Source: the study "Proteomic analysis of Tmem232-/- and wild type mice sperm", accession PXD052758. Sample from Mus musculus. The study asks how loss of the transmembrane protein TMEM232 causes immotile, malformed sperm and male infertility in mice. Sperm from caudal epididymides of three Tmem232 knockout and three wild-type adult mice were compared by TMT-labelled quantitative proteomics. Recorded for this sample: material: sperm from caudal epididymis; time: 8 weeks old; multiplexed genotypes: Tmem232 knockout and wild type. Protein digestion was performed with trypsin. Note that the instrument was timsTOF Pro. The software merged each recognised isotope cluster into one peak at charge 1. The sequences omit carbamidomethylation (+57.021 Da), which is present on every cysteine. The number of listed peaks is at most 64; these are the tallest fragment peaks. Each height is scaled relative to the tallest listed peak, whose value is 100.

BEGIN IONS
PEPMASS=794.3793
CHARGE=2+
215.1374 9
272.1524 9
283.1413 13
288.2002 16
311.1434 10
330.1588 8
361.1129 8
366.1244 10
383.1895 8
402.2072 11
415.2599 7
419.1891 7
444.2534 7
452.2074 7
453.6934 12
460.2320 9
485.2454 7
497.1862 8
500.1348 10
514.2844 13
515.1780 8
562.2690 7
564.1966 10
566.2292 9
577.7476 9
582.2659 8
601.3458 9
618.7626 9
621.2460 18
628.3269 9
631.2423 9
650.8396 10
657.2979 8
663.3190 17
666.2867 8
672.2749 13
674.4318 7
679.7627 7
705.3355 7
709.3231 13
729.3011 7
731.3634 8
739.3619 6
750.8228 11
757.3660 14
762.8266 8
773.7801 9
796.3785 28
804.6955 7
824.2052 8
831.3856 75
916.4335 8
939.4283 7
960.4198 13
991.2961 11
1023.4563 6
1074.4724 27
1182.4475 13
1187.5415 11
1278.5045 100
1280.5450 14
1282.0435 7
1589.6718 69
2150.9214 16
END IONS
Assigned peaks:
* 831.39 = y7
* 1074.47 = y9
* 621.25 = y5
* 757.37 = b7
* 960.42 = y8
* 514.28 = b5
* 709.32 = y12^2
* 1187.54 = y10
* 628.33 = b6
* 383.19 = b4-18
* 419.19 = y3
* 739.36 = b7-18
Putative IDs:
1. AVTELNEPLSN[+0.9840]EDR (0.98)
Matched intensity: 25%
Protein's organism: Mus musculus